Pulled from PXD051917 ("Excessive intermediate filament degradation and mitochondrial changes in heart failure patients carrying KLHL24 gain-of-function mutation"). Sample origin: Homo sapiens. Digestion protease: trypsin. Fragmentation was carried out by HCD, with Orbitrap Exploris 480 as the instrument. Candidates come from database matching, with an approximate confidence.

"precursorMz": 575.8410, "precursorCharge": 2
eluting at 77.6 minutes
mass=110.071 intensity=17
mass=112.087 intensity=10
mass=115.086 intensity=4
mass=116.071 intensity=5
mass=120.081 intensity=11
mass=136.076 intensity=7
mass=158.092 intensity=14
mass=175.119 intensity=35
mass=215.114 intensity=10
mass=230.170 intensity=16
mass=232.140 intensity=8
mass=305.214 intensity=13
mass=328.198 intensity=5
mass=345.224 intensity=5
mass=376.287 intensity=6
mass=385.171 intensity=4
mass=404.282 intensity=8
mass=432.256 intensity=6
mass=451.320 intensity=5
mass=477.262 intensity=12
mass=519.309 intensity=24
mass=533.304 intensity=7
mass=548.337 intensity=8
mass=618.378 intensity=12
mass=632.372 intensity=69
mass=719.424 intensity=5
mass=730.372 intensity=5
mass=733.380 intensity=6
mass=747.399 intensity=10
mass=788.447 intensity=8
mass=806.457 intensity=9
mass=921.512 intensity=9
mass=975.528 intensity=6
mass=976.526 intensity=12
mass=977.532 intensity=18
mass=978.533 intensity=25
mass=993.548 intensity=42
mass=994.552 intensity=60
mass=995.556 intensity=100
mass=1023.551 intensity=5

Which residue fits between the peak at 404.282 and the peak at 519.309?
They sit 115.027 apart, and that matches aspartate (D) (residue mass 115.027).

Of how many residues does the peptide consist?
8 residues in total.

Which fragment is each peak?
[(112.087, "imm. R-NH3"), (158.092, "y1-NH3"), (175.119, "y1"), (215.114, "y2-NH3"), (232.140, "y2"), (305.214, "tag ion"), (328.198, "y3-NH3"), (345.224, "y3"), (376.287, "a1"), (404.282, "b1"), (432.256, "y4"), (519.309, "b2"), (533.304, "y5"), (618.378, "b3"), (632.372, "y6"), (719.424, "b4"), (730.372, "y7-NH3"), (747.399, "y7"), (788.447, "b5-H2O"), (806.457, "b5")]

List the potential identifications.
[+304.2071]-VDVTSLGR - high

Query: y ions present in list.
y1, y2, y3, y4, y5, y6 and y7.

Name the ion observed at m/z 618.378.
The ion b3 accounts for m/z 618.378: the first 3 residues (VDV), charge 1+.